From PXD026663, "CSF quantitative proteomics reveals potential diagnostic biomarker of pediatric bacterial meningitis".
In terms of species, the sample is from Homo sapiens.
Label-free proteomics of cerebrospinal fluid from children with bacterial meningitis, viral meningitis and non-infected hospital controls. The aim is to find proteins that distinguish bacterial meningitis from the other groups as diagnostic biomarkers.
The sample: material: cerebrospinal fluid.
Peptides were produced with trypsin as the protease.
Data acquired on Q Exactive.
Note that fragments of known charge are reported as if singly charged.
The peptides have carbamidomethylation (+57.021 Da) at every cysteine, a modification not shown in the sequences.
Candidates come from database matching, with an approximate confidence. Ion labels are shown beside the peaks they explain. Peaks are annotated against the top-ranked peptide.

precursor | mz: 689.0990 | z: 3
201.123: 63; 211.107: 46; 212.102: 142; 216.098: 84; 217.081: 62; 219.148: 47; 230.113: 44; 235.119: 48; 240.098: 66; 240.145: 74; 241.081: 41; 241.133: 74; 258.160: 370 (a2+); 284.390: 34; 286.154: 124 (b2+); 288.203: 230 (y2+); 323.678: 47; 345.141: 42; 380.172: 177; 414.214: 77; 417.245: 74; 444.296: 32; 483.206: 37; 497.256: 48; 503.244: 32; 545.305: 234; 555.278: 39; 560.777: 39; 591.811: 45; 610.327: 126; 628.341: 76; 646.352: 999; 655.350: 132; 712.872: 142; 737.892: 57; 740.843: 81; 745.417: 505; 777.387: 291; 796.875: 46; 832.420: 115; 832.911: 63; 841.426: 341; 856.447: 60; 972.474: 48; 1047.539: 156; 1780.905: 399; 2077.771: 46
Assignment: WVLLRSGYPLRILLPLR
P(correct): 60%
Precursor neutral mass: 2064.275 Da